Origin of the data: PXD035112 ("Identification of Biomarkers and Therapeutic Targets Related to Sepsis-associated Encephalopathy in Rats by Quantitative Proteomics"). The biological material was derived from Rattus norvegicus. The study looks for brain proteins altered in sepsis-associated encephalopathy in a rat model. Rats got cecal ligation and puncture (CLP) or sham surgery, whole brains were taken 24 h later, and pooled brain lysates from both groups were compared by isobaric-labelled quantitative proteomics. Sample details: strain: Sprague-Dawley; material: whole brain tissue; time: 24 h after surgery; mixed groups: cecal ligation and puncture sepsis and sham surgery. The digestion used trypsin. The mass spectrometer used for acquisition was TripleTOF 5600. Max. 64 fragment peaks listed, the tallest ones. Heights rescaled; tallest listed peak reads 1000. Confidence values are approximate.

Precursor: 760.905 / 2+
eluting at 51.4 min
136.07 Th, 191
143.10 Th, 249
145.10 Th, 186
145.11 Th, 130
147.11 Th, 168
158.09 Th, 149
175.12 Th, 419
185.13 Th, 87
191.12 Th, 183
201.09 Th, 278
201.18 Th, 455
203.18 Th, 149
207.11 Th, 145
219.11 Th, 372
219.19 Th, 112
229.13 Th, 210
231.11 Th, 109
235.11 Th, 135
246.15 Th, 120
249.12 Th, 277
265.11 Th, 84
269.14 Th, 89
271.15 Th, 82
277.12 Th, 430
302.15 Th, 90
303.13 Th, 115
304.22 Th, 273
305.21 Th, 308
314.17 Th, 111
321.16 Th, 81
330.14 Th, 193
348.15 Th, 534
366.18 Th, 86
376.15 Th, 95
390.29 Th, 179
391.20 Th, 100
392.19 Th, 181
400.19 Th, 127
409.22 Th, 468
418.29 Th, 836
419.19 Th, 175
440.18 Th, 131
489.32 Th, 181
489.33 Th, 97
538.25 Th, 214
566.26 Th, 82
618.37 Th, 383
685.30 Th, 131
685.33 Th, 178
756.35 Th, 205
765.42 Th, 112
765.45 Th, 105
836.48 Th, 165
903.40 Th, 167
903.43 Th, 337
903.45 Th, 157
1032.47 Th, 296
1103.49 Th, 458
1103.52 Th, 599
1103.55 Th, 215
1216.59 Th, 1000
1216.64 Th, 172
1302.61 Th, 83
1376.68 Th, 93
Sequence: (itraq8)-IAEFAFEYAR - secure, 99%
Mods: an iTRAQ 8-plex tag on the N-terminus
Chemical formula: C65[13C]7H105N16[15N]O19
Monoisotopic mass: 1519.7978 Da
Intensity explained: 44%
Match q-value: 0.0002
Protein's organism: Rattus norvegicus
Observed mass: 1519.795 Da
Stretches of unproven order: none
Marked peaks: 136.07 (imm. Y); 158.09 (y1-NH3); 175.12 (y1); 229.13 (y2-NH3); 246.15 (y2); 330.14 (int. AEF-H2O); 348.15 (int. AEF); 390.29 (a1); 392.19 (y3-NH3); 409.22 (y3); 418.29 (b1); 419.19 (int. AEFA); 440.18 (int. FEY); 489.33 (b2); 538.25 (y4); 618.37 (b3); 685.33 (y5); 756.35 (y6); 765.45 (b4); 836.48 (b5); 903.43 (y7); 1032.47 (y8); 1103.52 (y9)